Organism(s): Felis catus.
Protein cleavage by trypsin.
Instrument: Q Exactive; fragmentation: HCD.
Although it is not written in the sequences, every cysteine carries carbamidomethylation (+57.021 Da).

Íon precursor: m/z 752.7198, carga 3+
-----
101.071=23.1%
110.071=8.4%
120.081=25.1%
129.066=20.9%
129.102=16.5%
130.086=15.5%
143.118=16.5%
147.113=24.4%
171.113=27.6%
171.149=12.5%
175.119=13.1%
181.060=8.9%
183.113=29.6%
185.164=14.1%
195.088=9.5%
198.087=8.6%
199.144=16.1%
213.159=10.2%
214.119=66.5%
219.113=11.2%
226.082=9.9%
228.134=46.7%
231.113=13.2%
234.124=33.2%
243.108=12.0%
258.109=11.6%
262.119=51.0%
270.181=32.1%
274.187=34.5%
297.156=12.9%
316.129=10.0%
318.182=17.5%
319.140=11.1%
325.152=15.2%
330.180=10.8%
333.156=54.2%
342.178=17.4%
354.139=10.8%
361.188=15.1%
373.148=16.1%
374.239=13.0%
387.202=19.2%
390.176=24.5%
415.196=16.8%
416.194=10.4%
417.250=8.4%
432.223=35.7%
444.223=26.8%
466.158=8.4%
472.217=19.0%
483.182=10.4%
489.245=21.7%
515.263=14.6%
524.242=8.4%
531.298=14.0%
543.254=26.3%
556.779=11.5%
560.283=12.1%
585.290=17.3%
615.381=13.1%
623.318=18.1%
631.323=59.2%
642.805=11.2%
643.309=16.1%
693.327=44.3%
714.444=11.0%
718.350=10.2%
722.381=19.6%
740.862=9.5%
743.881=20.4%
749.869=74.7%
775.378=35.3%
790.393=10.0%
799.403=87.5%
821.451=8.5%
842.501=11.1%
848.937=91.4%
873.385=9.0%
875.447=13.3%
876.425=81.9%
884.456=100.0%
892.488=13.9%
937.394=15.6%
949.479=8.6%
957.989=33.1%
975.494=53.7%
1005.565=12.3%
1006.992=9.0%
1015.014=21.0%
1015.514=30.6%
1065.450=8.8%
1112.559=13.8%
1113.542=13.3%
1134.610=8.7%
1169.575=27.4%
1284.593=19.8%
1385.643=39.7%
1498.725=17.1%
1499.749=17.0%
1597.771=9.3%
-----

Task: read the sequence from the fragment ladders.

The precursor at m/z 752.7198, charge 3+, has a neutral mass of 2255.138 Da.

y series, reading in from the C-terminus, initial value water plus a proton (19.018):
y1 147.113: +128.095 = K
y? 374.239: +227.126 = perhaps A + R, or L/I + N, or Q + V (order unknown)
y? 631.323: +257.084 = perhaps C(+57.02) + P, or E + Q (order unknown)
y? 718.350: +87.027 = S
y? 775.378: +57.028 = G
y? 876.425: +101.047 = T
y? 975.494: +99.069 = V
y? 1112.559: +137.065 = H
y? 1169.575: +57.016 = G
y? 1284.593: +115.018 = D
y? 1385.643: +101.050 = T
y? 1498.725: +113.082 = L/I
What is left from the last y ion to MH+: 757.42 = a stretch that the mass alone does not identify

From the N-terminus, the b series, with one proton (1.007) as its origin:
b? 129.066: +128.059 = perhaps Q, or A + G (order unknown)
b? 228.134: +99.068 = V
b? 342.178: +114.044 = N
b? 489.245: +147.067 = F
b? 560.283: +71.038 = A

Given the precursor mass, the b ion at 560.283 and the y ion at 1498.725 break bonds that are 198.14 apart: a mass that would fit V + V

These singly charged ions give only part of the sequence: {128.059}VNFA{198.14}LTDGHVTGS{257.084}{227.126}K. I and L are not distinguished.

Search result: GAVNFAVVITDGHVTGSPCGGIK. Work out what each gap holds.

128.059: GA, 128.059 by calculation
198.14: VV, 198.137 by calculation
257.084: PC(+57.02), 257.083 by calculation
227.126: GGI, 227.127 by calculation
Peptide mass: 2255.137 Da (calculated).

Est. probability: 99%
Identified fragments: 147.113 y1 +K, 374.239 y4 +GGI, 631.323 y6 +PC, 718.350 y7 +S, 775.378 y8 +G, 876.425 y9 +T, 975.494 y10 +V, 1112.559 y11 +H, 556.779 y11++, 1169.575 y12 +G, 585.290 y12++, 1284.593 y13 +D, 642.805 y13++, 1385.643 y14 +T, 693.327 y14++, 1498.725 y15 +I, 749.869 y15++, 799.403 y16++ +V, 848.937 y17++ +V, 884.456 y18++ +A, 957.989 y19++ +F, 1015.014 y20++ +N, 129.066 b2 +GA, 228.134 b3 +V, 342.178 b4 +N, 489.245 b5 +F, 560.283 b6 +A, 129.102 y1-H2O, 130.086 y1-NH3, 740.862 y15-H2O++, 790.393 y16-H2O++, 875.447 y18-H2O++, 949.479 y19-NH3++, 325.152 b4-NH3, 472.217 b5-NH3, 543.254 b6-NH3, 101.071 a2, 143.118 internal AV-CO, 171.113 internal AV, 171.149 internal VV-CO, 185.164 internal VI-CO, 195.088 internal GH, 199.144 internal VV, 213.159 internal VI, 214.119 internal VN, 219.113 internal FA, 234.124 internal NF-CO, 262.119 internal NF, 270.181 internal AVV, 318.182 internal FAV, 333.156 internal NFA, 361.188 internal VNF, 417.250 internal FAVV, 432.223 internal AVNF, 110.071 H immonium, 120.081 F immonium, 643.309 y13++ iso1, 1015.514 y20++ iso1